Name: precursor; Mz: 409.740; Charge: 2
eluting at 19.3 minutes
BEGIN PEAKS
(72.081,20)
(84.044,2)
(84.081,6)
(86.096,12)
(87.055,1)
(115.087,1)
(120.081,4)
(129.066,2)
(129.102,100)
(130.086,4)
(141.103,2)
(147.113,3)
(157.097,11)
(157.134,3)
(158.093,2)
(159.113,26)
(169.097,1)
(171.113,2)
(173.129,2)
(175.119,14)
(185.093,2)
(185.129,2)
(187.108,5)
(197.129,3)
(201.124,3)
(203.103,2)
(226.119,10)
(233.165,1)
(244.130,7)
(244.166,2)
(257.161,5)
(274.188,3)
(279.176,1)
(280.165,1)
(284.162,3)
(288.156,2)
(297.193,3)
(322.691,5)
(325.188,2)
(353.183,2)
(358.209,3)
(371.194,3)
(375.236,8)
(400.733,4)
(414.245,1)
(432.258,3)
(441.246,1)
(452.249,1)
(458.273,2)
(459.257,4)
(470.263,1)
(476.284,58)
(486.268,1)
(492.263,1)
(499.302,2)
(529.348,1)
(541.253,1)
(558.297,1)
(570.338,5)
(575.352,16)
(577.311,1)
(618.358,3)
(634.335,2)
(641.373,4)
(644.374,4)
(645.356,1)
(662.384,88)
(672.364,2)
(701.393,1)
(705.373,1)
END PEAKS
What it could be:
* GVSVTTVR (0.99)
Formula: C34H63N11O12; Matched intensity: 80%; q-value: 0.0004; Observed mass: 817.465 Da; Residues whose order the peaks leave open: G1-V2
Fragment matches: a2 = 129.102, y6 = 662.384, y4 = 476.284, internal VS-CO = 159.113, V immonium = 72.081, y5 = 575.352, y1 = 175.119, b2 = 157.097, b3-H2O = 226.119, y3 = 375.236, b3 = 244.130, y6-H2O++ = 322.691, internal VS = 187.108, y2-NH3 = 257.161, y4-NH3 = 459.257, precursor-H2O++ = 400.733, internal VT = 201.124, y2 = 274.188, y3-NH3 = 358.209, y1-NH3 = 158.093, y4-H2O = 458.273, internal TT-H2O = 185.093, internal VT-CO = 173.129, b4-H2O = 325.188, internal TT = 203.103, internal SVT = 288.156, y5-H2O++ = 279.176, internal VS-H2O = 169.097, y6-NH3 = 645.356

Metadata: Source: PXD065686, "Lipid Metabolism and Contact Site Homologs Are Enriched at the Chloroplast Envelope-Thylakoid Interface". The sample was obtained from Lathyrus oleraceus. Conditions of this sample: material: chloroplast membrane fraction; extract: sucrose gradient membrane fraction, in-gel tryptic digest. Enzyme: trypsin. Spectrometer: Orbitrap Eclipse.